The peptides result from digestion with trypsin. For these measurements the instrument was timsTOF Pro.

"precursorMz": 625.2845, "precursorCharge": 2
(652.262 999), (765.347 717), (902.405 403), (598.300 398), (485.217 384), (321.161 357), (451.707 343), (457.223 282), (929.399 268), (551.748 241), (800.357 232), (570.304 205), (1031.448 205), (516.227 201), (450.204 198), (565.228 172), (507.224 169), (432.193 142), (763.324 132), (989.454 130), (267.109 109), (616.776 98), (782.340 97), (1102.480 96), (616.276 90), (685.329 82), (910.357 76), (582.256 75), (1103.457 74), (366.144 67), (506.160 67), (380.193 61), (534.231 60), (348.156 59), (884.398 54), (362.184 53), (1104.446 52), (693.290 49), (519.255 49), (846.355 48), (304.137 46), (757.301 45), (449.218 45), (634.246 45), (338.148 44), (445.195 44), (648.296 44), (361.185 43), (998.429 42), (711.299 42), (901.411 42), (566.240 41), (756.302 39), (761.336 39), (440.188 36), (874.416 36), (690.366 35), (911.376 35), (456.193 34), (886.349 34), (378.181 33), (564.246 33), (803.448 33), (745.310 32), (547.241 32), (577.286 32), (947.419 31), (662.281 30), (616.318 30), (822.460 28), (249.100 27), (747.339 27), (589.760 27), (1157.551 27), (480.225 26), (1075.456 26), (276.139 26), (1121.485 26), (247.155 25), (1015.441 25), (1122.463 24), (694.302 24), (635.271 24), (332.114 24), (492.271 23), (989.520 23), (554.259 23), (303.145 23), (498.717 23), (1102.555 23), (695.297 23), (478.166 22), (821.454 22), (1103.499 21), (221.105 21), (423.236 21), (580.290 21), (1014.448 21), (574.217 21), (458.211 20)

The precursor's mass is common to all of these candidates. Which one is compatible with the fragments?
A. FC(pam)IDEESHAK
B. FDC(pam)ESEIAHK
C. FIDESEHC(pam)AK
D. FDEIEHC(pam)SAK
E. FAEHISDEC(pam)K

E
Matched b and y ions stand at 3 for A, 3 for B, 3 for C, 4 for D and 18 for E.

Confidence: 0.99
Ions assigned: 652.262 -> y5 | 765.347 -> y6 | 902.405 -> y7 | 598.300 -> b5 | 485.217 -> b4 | 321.161 -> y2 | 451.707 -> y7++ | 457.223 -> a4 | 929.399 -> b8 | 551.748 -> y9++ | 800.357 -> b7 | 570.304 -> a5 | 1031.448 -> y8 | 516.227 -> y8++ | 450.204 -> y3 | 565.228 -> y4 | 507.224 -> y8-H2O++ | 432.193 -> y3-H2O | 267.109 -> EH internal | 616.776 -> p-NH3++ | 782.340 -> b7-H2O | 1102.480 -> y9 | 616.276 -> p-H2O++ | 685.329 -> b6 | 1103.457 -> b9 | 380.193 -> EHI internal | 348.156 -> b3 | 884.398 -> y7-H2O | 362.184 -> EHI-H2O internal | 304.137 -> y2-NH3 | 634.246 -> y5-H2O | 338.148 -> AEH internal | 445.195 -> ISDE internal | 901.411 -> a8 | 456.193 -> b8-H2O++ | 249.100 -> EH-H2O internal | 747.339 -> y6-H2O | 1075.456 -> a9 | 580.290 -> b5-H2O